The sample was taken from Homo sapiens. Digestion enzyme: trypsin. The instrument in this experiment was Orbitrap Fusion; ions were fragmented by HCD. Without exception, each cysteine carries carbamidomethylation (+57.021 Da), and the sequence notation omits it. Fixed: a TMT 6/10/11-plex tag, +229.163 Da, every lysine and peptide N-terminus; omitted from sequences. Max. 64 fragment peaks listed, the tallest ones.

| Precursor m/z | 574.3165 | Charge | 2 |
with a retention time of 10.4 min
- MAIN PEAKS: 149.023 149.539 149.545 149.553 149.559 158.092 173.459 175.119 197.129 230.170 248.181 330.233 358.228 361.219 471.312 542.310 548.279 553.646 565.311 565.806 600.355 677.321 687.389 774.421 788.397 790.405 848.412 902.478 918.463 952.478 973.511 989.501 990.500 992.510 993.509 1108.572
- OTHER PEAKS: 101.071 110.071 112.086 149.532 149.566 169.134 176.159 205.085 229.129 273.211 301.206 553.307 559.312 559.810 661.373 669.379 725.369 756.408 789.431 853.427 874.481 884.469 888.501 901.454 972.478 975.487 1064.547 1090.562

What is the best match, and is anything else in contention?
QLESSQAR
Conf.: 99%

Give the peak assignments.
y1+ (175.119); tag ion (230.170); y7+ (790.405); b3+ (600.355); b1+ (358.228); precursor-NH3++ (565.806); y5+ (548.279); b6+ (902.478); b7+ (973.511); b4+ (687.389); b5+ (774.421); precursor-H2O++ (565.311); b2+ (471.312); y6+ (677.321); a1+ (330.233); y1-NH3+ (158.092); y2-NH3+ (229.129); b5-H2O+ (756.408); b6-H2O+ (884.469); a6+ (874.481); immonium Q (101.071); immonium R-NH3 (112.086); b4-H2O+ (669.379)